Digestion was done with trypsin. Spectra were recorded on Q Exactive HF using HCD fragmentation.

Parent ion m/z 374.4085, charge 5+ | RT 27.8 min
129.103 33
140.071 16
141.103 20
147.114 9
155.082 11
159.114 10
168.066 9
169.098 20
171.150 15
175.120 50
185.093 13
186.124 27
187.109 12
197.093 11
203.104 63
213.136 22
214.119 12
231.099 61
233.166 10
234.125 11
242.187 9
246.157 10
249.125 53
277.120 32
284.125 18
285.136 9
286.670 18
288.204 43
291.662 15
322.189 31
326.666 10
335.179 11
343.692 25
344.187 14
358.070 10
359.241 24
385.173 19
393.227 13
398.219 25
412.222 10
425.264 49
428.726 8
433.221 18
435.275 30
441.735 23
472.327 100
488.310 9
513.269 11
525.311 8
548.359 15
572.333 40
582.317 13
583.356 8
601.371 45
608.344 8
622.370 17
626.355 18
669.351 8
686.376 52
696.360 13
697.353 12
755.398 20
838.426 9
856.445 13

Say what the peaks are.
175.12 -> y1+ | 288.20 -> y2+ | 425.26 -> y3+ | 213.14 -> y3++ | 572.33 -> y4+ | 286.67 -> y4++ | 686.38 -> y5+ | 343.69 -> y5++ | 393.23 -> y6++ | 231.10 -> b2+ | 344.19 -> b3+ | 626.36 -> b6+ | 755.40 -> b7+ | 856.45 -> b8+ | 428.73 -> b8++ | 669.35 -> y5-NH3+ | 335.18 -> y5-NH3++ | 441.74 -> y7-NH3++ | 608.34 -> b6-H2O+ | 203.10 -> a2+ | 155.08 -> int. PG | 186.12 -> int. NV-CO | 214.12 -> int. NV | 242.19 -> int. LK | 284.13 -> int. PGE | 285.14 -> int. FH | 385.17 -> int. PGET | 398.22 -> int. FHL | 412.22 -> int. KPGE

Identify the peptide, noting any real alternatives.
TELKPGETLNVNFHLR
Confidence in the match: 0.99

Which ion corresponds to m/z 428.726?
Assignment for m/z 428.726: b8++, i.e. the first 8 residues (TELKPGET), charge 2+.

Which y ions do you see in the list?
y1, y2, y3, y4, y5 and y6.